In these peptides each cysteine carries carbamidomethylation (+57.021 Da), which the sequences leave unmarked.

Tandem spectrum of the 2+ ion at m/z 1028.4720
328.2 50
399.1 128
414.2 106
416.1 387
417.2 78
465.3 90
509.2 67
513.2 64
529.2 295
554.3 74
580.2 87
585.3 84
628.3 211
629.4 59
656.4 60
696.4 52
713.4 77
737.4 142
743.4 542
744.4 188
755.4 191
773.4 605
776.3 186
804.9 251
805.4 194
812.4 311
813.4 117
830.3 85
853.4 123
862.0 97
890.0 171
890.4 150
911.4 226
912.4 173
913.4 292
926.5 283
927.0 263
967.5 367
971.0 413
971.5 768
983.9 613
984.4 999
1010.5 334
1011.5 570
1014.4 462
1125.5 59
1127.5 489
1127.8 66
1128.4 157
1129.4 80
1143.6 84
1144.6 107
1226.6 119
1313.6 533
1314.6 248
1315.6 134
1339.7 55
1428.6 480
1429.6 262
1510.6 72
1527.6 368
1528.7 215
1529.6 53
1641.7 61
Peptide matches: {"DYHLVDSVITHRGDNEDA": "99%"}
Elemental formula: C86H130N26O33; Mass error: +0.0 ppm; Matched intensity: 58%; From protein: ATP-dependent Clp protease proteolytic subunit (clpP, A0A1E7YVN8); Protein positions: 197-214; Precursor neutral mass: 2054.929 Da; Residues whose order the peaks leave open: Y2-H3, R12-D14
Fragment ions:
984.4  b17^2
743.4  b6
1313.6  y12
1127.5  y10
1428.6  y13
1014.4  y9
971.0  y17^2
416.1  b3
1527.6  y14
812.4  b7-H2O
529.2  b4
913.4  y8
926.5  b16^2
1429.6  y13 iso1
804.9  b14^2
1314.6  y12 iso1
911.4  b8-H2O
1528.7  y14 iso1
628.3  b5
755.4  y14-H2O^2
744.4  b6 iso1
776.3  y7
1226.6  y11
813.4  b7-H2O iso1
862.0  b15^2
830.3  b7
1143.6  b10
417.2  b3 iso1
1510.6  y14-NH3
629.4  b5 iso1
1125.5  b10-H2O

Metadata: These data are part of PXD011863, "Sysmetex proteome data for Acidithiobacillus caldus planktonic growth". The sample originates from Acidithiobacillus caldus. Recorded for this sample: material: planktonic cells. Digestion protease: trypsin. Spectrometer: LTQ Orbitrap Elite. Low-resolution MS/MS; allow 0.5 m/z on fragment masses.